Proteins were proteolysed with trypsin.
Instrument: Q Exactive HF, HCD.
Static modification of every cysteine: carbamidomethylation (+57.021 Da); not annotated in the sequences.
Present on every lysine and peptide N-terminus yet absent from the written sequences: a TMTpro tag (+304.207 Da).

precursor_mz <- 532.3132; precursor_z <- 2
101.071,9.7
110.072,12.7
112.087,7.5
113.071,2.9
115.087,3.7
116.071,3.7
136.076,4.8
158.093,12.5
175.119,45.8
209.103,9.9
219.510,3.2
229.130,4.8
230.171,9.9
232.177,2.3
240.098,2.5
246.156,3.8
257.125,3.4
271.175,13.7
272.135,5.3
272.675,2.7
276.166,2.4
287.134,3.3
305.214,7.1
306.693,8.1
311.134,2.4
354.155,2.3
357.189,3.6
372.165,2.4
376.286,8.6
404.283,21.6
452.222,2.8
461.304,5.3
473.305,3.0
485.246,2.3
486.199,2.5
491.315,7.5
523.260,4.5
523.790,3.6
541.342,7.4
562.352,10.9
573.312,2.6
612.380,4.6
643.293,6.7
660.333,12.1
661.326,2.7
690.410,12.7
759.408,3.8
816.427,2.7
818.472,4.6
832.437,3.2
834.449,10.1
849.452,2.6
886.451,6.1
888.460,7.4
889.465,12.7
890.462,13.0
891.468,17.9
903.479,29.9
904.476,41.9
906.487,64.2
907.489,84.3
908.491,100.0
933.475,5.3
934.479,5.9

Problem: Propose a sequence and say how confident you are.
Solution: VSAQQAR, 0.99

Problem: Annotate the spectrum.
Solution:
175.12: y1
404.28: b1
690.41: b4
158.09: y1-NH3
562.35: b3
101.07: Q immonium
376.29: a1
491.32: b2
112.09: R-NH3 immonium
305.21: whole tag
229.13: y2-NH3
818.47: b5
246.16: y2
357.19: y3-NH3
287.13: int. SAQ
473.31: b2-H2O
573.31: y5
485.25: y4-NH3

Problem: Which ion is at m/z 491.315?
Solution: The ion observed at m/z 491.315 is b2. It represents the first 2 residues (VS), charge 1+.

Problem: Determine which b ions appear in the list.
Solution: b1, b2, b3, b4 and b5.

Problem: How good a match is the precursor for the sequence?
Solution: Calculated m/z 532.3126 implies an error of +1.1 ppm.

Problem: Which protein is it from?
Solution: Transcription factor HY5 (HY5, O24646), residues 100 to 106; the same sequence is also encoded elsewhere (other genes: 5).